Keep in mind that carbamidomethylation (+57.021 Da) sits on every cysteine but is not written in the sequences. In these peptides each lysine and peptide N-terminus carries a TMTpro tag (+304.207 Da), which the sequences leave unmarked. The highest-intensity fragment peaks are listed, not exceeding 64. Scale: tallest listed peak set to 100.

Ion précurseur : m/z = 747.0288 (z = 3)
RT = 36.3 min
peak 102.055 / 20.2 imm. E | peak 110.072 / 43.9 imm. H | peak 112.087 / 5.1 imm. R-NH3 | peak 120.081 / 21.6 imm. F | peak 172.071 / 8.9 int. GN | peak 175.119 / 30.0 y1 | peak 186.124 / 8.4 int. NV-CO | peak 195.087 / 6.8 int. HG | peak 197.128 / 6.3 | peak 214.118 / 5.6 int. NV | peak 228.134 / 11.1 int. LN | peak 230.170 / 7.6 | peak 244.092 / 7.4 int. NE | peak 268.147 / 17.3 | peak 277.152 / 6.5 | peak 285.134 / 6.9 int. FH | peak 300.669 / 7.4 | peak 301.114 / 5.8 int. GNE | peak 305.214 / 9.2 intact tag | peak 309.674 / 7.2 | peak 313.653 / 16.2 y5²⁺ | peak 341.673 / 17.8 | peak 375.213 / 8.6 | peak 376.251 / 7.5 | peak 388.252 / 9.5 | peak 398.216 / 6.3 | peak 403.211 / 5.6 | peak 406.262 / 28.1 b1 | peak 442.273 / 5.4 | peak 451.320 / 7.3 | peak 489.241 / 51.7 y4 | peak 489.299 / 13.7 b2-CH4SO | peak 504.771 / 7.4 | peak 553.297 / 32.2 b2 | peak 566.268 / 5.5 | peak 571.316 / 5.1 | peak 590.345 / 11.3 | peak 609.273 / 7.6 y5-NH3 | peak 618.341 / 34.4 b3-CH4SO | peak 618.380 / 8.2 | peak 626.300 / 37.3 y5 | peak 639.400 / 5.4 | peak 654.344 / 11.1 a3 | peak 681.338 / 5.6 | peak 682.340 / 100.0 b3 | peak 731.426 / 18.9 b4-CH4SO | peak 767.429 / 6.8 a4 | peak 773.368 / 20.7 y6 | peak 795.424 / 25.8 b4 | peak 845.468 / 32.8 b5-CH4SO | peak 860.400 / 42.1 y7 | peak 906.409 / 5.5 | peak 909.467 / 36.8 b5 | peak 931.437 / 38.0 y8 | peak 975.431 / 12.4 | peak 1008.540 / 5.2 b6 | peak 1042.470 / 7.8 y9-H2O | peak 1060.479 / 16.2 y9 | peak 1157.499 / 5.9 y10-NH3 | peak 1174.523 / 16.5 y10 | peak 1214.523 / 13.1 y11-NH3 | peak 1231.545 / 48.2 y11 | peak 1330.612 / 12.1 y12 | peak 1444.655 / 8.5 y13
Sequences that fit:
1. TM(+15.99)ELNVGNEASFHGQER | 99%
Modifications: oxidation on M2
Theoretical neutral mass: 2238.0660 Da
Error: -0.6 ppm
Cleavages seen: 14 of 16
Protein's organism: Homo sapiens
Order not shown by the fragments: G14-E16

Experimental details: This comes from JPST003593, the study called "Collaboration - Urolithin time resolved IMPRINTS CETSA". Sample organism: Homo sapiens. Time-resolved IMPRINTS-CETSA was used to profile changes in protein thermal stability and abundance in HEK293 cells treated with urolithin. Cells from three biological replicates treated with DMSO or urolithin for 30 min, 2 h, 6 h and 12 h were heated and multiplexed with TMT16 labels, and each multiplex was fractionated before LC-MS. Sample conditions: strain: HEK293; material: cells; fraction: 2. Digestion: trypsin. Instrument: Q Exactive; fragmentation: HCD.